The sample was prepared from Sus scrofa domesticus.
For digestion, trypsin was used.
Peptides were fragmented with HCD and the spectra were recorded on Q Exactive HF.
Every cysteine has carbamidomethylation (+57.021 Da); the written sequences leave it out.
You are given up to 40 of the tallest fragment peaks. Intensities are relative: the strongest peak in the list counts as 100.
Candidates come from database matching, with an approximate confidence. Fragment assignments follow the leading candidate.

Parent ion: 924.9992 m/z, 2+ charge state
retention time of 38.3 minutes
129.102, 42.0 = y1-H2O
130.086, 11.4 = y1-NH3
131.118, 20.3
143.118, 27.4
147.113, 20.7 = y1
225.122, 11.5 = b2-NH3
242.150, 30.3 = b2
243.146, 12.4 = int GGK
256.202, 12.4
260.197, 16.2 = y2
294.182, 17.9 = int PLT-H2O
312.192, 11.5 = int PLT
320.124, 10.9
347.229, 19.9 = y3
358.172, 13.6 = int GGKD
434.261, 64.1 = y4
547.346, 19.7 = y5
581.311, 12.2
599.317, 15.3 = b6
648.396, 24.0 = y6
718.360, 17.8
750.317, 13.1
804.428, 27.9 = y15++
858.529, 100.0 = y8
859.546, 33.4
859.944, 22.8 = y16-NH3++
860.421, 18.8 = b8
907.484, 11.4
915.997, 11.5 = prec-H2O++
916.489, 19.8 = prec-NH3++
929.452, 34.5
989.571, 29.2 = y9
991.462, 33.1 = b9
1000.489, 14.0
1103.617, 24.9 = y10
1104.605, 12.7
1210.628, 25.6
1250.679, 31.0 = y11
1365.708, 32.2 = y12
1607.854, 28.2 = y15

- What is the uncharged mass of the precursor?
  Taking the proton mass 1.00728 off the m/z and then multiplying by 2 gives 1847.984 Da.

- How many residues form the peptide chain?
  17 residues in total.

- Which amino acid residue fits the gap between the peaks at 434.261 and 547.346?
  Spacing 113.085 -> leucine or isoleucine (L/I), residue mass 113.084.

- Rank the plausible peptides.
  LQGGKDFNMPLTISSLK - 0.99

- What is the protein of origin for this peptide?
  PDZ and LIM domain 5 (PDLIM5, A0A8D1KNL1), residues 18 to 34.